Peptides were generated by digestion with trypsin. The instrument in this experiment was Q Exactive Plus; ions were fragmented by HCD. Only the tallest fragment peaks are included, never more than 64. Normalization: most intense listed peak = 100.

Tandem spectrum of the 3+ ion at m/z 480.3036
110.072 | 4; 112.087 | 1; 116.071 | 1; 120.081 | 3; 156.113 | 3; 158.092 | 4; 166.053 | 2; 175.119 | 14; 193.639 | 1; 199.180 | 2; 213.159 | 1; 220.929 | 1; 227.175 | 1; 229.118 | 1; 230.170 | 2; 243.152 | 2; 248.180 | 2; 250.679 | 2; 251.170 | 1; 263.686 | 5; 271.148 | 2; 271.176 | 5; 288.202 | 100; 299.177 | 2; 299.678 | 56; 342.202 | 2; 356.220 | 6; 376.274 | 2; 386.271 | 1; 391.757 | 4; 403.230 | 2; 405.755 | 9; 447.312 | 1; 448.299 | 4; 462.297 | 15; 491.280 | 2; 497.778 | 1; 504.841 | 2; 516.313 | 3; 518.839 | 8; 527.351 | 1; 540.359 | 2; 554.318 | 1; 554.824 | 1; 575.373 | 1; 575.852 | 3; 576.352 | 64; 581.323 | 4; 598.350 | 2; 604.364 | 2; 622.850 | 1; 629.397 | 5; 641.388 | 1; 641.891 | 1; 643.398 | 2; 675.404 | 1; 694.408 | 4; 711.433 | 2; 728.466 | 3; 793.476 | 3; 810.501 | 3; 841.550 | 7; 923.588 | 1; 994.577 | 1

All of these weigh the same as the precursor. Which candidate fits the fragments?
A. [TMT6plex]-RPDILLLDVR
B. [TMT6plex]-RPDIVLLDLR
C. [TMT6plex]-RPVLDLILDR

B, sequence [TMT6plex]-RPDIVLLDLR. Matched b and y ions stand at 9 for A, 19 for B and 12 for C.

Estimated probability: 99%
Ion assignments: 288.202 [y2] | 576.352 [b8 2+] | 299.678 [b3 2+] | 462.297 [b6 2+] | 175.119 [y1] | 405.755 [b5 2+] | 518.839 [b7 2+] | 841.550 [y7] | 356.220 [b4 2+] | 629.397 [y5] | 271.176 [y2-NH3] | 581.323 [b3-NH3] | 694.408 [b4-NH3] | 158.092 [y1-NH3] | 728.466 [y6] | 793.476 [b5-NH3] | 810.501 [b5] | 516.313 [y4] | 342.202 [internal LLD] | 230.170 [tag ion] | 598.350 [b3] | 199.180 [internal LL-CO] | 711.433 [b4] | 403.230 [y3] | 923.588 [b6] | 213.159 [internal IV] | 112.087 [imm(R-NH3)] | 229.118 [internal DI] | 193.639 [b1 2+] | 386.271 [b1] | 227.175 [internal LL]